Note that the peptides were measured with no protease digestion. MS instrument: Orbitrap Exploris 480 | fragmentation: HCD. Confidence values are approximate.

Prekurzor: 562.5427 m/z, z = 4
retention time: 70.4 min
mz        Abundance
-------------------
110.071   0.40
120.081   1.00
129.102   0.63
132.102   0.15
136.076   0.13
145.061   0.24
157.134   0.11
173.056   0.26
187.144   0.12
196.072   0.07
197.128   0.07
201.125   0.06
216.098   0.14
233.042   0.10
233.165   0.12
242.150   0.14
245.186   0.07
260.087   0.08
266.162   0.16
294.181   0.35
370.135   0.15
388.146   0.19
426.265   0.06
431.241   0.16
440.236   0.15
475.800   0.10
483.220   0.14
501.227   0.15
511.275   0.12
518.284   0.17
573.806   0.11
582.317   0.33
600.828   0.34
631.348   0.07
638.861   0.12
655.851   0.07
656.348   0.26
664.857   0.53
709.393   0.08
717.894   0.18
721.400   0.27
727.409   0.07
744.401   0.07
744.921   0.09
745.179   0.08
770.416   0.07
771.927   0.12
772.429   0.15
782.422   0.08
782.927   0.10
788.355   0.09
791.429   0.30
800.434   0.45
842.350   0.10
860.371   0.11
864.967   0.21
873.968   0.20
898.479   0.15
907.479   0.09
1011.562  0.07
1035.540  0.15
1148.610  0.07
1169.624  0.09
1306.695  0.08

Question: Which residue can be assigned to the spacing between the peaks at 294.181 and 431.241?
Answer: It works out to 137.060, which fits histidine (H) (residue mass 137.059).

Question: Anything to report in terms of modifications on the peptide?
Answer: No reportable modification.

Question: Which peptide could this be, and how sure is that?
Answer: DGSGALFGTLQGNTREVLHKF
Assignment confidence: 0.99
Alternatives: none found

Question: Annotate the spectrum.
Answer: 110.071 (imm H), 120.081 (imm F), 145.061 (a2), 173.056 (b2), 216.098 (int. NT), 242.150 (int. LQ), 260.087 (b3), 266.162 (int. HK), 294.181 (y2), 370.135 (b5-H2O), 388.146 (b5), 431.241 (y3), 483.220 (b6-H2O), 501.227 (b6), 600.828 (y10^2), 655.851 (y11-H2O^2), 656.348 (y11-NH3^2), 664.857 (y11^2), 721.400 (y12^2), 771.927 (y13^2), 772.429 (y6), 788.355 (b9-H2O), 791.429 (y14-H2O^2), 800.434 (y14^2), 864.967 (y15-H2O^2), 873.968 (y15^2)

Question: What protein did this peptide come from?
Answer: Eukaryotic peptide chain release factor subunit 1 (ETF1, P62495, Homo sapiens), residues 152 to 172.

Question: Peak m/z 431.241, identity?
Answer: The peak at m/z 431.241 belongs to y3, i.e. the last 3 residues (HKF), charge 1+.

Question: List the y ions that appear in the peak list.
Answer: y2, y3, y6, y10, y11, y12, y13, y14 and y15.

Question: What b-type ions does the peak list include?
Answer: b2, b3, b5 and b6.